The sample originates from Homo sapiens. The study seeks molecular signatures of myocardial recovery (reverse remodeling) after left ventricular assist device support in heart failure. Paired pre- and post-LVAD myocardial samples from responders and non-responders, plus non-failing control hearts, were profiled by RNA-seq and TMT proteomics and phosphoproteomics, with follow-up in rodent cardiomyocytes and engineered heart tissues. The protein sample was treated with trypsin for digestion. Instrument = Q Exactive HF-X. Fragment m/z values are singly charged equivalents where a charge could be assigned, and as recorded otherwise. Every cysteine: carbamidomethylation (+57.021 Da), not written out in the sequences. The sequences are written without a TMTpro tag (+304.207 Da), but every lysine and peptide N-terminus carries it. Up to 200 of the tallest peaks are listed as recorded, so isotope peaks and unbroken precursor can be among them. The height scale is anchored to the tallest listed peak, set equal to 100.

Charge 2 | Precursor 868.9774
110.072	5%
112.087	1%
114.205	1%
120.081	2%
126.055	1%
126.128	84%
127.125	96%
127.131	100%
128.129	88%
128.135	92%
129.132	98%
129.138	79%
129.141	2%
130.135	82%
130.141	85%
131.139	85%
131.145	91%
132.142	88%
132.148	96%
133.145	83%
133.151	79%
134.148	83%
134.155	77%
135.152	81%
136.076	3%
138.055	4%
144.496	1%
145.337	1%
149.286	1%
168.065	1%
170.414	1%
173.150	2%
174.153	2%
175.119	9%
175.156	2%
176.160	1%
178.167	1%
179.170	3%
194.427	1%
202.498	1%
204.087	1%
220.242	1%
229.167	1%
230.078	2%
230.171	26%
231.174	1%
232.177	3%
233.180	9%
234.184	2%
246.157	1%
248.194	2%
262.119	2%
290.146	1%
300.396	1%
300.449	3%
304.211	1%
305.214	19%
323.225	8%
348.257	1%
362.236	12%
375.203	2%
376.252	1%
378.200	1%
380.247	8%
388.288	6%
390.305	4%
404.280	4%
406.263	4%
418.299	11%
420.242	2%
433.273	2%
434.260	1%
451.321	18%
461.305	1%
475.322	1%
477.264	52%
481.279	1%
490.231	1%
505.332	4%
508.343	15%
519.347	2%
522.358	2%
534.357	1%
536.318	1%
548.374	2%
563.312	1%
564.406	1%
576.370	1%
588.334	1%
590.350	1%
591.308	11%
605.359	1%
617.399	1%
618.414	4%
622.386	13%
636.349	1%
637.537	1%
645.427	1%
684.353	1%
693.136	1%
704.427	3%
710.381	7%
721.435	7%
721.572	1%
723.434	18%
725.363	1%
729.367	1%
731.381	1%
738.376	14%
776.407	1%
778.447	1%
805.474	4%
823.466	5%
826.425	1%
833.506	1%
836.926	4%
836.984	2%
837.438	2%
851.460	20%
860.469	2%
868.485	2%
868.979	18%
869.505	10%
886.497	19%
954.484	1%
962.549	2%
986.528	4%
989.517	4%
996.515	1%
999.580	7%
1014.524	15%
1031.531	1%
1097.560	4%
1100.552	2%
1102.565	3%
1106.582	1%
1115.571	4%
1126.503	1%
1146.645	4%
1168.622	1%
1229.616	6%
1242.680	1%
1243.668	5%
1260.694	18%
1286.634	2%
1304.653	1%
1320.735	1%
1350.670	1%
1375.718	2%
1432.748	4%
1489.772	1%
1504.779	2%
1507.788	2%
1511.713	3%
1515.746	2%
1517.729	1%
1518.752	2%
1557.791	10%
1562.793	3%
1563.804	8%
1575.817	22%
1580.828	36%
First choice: GN[+0.9840]NFLYTNGK
Estimated confidence: confident, 99%
PTMs: deamidation on N2 | Mass error: +0.7 ppm | Explained intensity: 85% | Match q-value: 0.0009 | Taxon: Homo sapiens | Stretches of unproven order: none
Ions assigned:
| m/z | ion |
|---|---|
| 127.131 | tag reporter |
| 129.132 | tag reporter |
| 132.148 | tag reporter |
| 127.125 | tag reporter |
| 128.135 | tag reporter |
| 131.145 | tag reporter |
| 128.129 | tag reporter |
| 132.142 | tag reporter |
| 131.139 | tag reporter |
| 130.141 | tag reporter |
| 126.128 | tag reporter |
| 133.145 | tag reporter |
| 134.148 | tag reporter |
| 130.135 | tag reporter |
| 135.152 | tag reporter |
| 129.138 | tag reporter |
| 133.151 | tag reporter |
| 134.155 | tag reporter |
| 477.264 | b2 |
| 851.460 | b5 |
| 305.214 | intact tag |
| 886.497 | y5 |
| 451.321 | y1 |
| 868.979 | precursor^2 |
| 723.434 | y4 |
| 1260.694 | y8 |
| 508.343 | y2 |
| 1014.524 | b6 |
| 738.376 | b4 |
| 622.386 | y3 |
| 362.236 | b1 |
| 591.308 | b3 |
| 710.381 | a4 |
| 999.580 | y6 |
| 1229.616 | b8 |
| 823.466 | a5 |
| 1243.668 | y8-NH3 |
| 1146.645 | y7 |
| 1115.571 | b7 |
| 1097.560 | b7-H2O |
| 986.528 | a6 |
| 136.076 | immonium Y |
| 375.203 | int. NFL |
| 120.081 | immonium F |
| 860.469 | precursor-NH3^2 |
| 1286.634 | b9 |
| 262.119 | int. NF |
| 230.078 | int. N[+0.9840]N |
| 129.141 | tag reporter |
| 1375.718 | y9 |
| 605.359 | y3-NH3 |
| 490.231 | int. N[+0.9840]NFL |
| 996.515 | b6-H2O |
| 563.312 | a3 |
| 1242.680 | y8-H2O |